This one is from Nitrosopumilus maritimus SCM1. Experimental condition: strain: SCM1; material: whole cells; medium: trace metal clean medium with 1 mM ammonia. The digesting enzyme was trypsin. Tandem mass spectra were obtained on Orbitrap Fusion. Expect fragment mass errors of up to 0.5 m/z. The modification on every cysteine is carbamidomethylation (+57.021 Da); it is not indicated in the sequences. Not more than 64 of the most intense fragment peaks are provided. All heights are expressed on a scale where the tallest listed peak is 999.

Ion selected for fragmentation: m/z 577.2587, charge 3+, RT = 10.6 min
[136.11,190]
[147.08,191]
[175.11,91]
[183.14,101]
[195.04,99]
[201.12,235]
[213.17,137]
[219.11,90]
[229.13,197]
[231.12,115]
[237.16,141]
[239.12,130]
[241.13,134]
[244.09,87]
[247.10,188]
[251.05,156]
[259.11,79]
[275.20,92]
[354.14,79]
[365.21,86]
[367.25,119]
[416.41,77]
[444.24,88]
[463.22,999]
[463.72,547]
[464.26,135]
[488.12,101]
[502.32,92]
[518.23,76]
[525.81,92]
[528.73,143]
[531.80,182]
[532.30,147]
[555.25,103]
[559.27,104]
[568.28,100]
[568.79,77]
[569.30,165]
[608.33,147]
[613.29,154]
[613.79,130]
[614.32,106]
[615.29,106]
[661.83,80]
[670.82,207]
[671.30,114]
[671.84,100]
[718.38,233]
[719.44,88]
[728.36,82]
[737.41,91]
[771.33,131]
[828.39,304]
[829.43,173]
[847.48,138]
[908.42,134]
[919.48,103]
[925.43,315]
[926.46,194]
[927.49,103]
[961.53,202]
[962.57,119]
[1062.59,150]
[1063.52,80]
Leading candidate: EEMDYTNESENLKK
Estimated confidence: very strong
Formula: C71H112N18O30S; Calculated monoisotopic mass: 1728.7512 Da; Error: +1.7 ppm; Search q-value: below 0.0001; Observed mass: 1728.754 Da; Residues the ladder does not order: S9-E10, N11-L12
Fragment matches: 136.11 -> immonium Y, 147.08 -> y1+, 231.12 -> a2+, 241.13 -> b2-H2O+, 259.11 -> b2+, 275.20 -> y2+, 502.32 -> y4+, 531.80 -> y9++, 613.79 -> y10++, 670.82 -> y11++, 718.38 -> y6+, 719.44 -> y6+ M+1, 728.36 -> b12++, 847.48 -> y7+, 961.53 -> y8+, 962.57 -> y8+ M+1, 1062.59 -> y9+, 1063.52 -> y9+ M+1